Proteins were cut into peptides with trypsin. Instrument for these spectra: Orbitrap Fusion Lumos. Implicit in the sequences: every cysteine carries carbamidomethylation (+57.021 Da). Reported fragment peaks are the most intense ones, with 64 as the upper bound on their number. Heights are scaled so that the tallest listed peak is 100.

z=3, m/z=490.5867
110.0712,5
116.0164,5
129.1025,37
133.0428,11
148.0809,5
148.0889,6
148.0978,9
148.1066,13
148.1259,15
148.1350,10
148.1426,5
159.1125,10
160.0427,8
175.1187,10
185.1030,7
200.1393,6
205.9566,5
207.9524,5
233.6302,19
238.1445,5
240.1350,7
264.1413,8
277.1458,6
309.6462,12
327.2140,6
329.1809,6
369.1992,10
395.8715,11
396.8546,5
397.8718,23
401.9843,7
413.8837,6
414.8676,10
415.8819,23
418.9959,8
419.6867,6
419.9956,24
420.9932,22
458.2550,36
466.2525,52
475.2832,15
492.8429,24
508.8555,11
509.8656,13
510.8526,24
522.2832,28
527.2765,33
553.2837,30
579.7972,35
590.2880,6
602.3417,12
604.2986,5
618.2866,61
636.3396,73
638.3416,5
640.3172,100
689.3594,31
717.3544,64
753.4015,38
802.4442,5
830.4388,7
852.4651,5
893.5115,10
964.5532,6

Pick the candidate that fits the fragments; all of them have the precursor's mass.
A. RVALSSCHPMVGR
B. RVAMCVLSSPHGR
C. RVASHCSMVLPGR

Pick B, RVAMCVLSSPHGR. The b and y ions that match come to 2 for A, 16 for B and 2 for C.

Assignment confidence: confident, 99%
Explained peaks: 175.1187 is y1 | 369.1992 is y3 | 185.1030 is y3^2 | 466.2525 is y4 | 233.6302 is y4^2 | 553.2837 is y5 | 277.1458 is y5^2 | 640.3172 is y6 | 753.4015 is y7 | 852.4651 is y8 | 327.2140 is b3 | 458.2550 is b4 | 618.2866 is b5 | 309.6462 is b5^2 | 717.3544 is b6 | 830.4388 is b7 | 590.2880 is a5 | 689.3594 is a6 | 802.4442 is a7 | 110.0712 is imm(H) | 133.0428 is imm(C(cam))